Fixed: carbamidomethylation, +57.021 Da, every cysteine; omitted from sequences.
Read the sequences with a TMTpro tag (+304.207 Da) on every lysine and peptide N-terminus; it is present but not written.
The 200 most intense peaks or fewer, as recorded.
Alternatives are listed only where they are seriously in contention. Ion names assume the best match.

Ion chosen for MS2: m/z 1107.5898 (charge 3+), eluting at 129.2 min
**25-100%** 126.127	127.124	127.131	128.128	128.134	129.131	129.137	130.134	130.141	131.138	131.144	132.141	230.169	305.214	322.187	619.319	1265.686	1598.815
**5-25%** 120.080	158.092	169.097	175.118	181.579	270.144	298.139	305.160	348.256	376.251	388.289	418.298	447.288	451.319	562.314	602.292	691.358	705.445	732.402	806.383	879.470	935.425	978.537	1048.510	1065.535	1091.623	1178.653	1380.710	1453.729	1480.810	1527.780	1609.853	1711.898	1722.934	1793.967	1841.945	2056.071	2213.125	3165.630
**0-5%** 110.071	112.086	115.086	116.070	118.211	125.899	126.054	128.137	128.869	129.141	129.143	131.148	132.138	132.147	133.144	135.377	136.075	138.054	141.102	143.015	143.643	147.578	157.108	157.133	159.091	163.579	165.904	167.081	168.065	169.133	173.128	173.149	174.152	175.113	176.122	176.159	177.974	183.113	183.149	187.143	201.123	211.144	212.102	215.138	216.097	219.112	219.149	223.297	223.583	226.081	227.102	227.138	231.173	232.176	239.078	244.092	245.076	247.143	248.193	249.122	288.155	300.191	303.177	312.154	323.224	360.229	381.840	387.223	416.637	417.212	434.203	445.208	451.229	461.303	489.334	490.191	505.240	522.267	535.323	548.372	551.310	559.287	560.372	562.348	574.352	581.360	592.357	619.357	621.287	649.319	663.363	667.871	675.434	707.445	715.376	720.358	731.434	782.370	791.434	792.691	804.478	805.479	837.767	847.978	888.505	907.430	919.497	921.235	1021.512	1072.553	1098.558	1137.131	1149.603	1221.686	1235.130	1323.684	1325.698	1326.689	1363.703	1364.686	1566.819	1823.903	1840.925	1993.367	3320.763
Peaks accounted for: 175.118 y1, 322.187 y2, 451.229 y3, 522.267 y4, 619.319 y5, 732.402 y6, 879.470 y7, 978.537 y8, 1091.623 y9, 1178.653 y10, 1265.686 y11, 1380.710 y12, 1527.780 y13, 1598.815 y14, 1711.898 y15, 1137.131 y17²⁺, 376.251 b1, 447.288 b2, 562.314 b3, 691.358 b4, 806.383 b5, 935.425 b6, 1048.510 b7, 1480.810 b8, 1609.853 b9, 1722.934 b10, 1793.967 b11, 2056.071 b13, 157.108 y1-H2O, 158.092 y1-NH3, 305.160 y2-NH3, 434.203 y3-NH3, 505.240 y4-NH3, 602.292 y5-NH3, 715.376 y6-NH3, 1823.903 y16-NH3, 348.256 a1, 663.363 a4, 907.430 a6, 3320.763 precursor, 141.102 PA-CO internal, 169.097 PA internal, 173.128 SL-CO internal, 183.113 SL-H2O internal, 183.149 IP-CO internal, 201.123 SL internal, 211.144 IP internal, 219.112 AF internal, 219.149 VF-CO internal, 245.076 DE internal, 247.143 VF internal, 270.144 SSL-H2O internal, 288.155 SSL internal, 298.139 PAE internal, 300.191 SLV internal, 360.229 LVF internal, 387.223 SSLV internal, 445.208 PAEF internal, 562.348 KE internal, 675.434 ELK internal, 804.478 ELKE internal, 112.086 immonium R-NH3, 120.080 immonium F, 305.214 intact tag, 126.127 reporter ion, 127.124 reporter ion, 127.131 reporter ion, 128.128 reporter ion, 128.134 reporter ion, 128.137 reporter ion, 129.131 reporter ion, 129.137 reporter ion, 129.141 reporter ion, 129.143 reporter ion, 130.134 reporter ion, 130.141 reporter ion, 131.138 reporter ion, 131.144 reporter ion, 131.148 reporter ion, 132.138 reporter ion, 132.141 reporter ion, 132.147 reporter ion, 133.144 reporter ion, 176.122 y1 13C
Likeliest peptide: AADEDELKEIAFDSSLVFIPAEFR (secure)
Formula: C139[13C]14H236N30[15N]4O47
Calculated mass: 3319.7473 Da
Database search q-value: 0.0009
From protein: Collagen alpha-3(VI) chain (Col6a3, E9PWQ3)
Organism: Mus musculus
Measured neutral mass: 3319.748 Da
Residues whose order the peaks leave open: none

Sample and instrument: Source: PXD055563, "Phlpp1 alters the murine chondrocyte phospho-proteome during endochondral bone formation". The sample is from Mus musculus. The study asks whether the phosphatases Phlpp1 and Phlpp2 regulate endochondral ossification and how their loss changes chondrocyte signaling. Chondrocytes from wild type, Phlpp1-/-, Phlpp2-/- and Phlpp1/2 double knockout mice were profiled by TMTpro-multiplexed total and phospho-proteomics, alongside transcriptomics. The sample: material: chondrocytes; extract: total protein (unenriched); fraction: 01. For digestion, trypsin was used. Recorded on Orbitrap Fusion Lumos.